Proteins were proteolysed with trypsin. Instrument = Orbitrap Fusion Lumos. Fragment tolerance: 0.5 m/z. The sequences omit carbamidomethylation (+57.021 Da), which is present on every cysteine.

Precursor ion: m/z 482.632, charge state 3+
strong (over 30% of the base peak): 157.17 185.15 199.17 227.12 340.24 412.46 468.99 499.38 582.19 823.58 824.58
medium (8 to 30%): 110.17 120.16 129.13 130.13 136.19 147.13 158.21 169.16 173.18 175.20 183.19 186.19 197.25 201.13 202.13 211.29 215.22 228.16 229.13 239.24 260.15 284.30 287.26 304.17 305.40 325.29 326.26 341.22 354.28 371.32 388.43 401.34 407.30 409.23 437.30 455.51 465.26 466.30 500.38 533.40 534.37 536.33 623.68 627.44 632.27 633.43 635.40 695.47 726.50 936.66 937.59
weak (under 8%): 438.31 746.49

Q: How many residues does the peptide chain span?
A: Its length is 13 residues.

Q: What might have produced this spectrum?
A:
1) ALVPELPVQPVRK (confidence 99%)

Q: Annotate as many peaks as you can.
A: 185.15 is b2, 823.58 is y7, 157.17 is a2, 582.19 is y10^2, 499.38 is y4, 468.99 is y8^2, 412.46 is y7^2, 147.13 is y1, 500.38 is y4 M+1, 627.44 is y5, 936.66 is y8, 533.40 is y9^2, 129.13 is y1-18, 465.26 is b9-18^2, 284.30 is b3, 726.50 is y6

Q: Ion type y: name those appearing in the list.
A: y1, y4, y5, y6, y7, y8, y9 and y10.

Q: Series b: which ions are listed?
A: b2 and b3.

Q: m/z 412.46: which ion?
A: You are looking at y7^2 at m/z 412.46, which corresponds to the last 7 residues (PVQPVRK), charge 2+.